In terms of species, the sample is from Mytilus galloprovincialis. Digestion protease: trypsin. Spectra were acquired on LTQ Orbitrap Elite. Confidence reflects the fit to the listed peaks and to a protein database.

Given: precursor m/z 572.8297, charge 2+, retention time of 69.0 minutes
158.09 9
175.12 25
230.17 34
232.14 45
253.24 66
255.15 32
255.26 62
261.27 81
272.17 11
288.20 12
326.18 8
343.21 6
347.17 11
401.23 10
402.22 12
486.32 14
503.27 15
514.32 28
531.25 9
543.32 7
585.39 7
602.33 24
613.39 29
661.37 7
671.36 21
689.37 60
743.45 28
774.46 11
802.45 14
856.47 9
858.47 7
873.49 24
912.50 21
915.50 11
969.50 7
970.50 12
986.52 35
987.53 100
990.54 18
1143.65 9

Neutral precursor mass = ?
The value is 1143.645 Da, the product of (m/z − 1.00728) and 2.

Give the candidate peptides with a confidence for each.
(+229.16)-GDTVSIAPR (confident)

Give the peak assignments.
y1: 175.12
y2: 272.17
y3: 343.21
y5: 543.32
y7: 743.45
y8: 858.47
b2: 402.22
b3: 503.27
b4: 602.33
b5: 689.37
b6: 802.45
b7: 873.49
y1-NH3: 158.09
y2-NH3: 255.15
y3-NH3: 326.18
b5-H2O: 671.36
a5: 661.37
a6: 774.46
cleaved tag: 230.17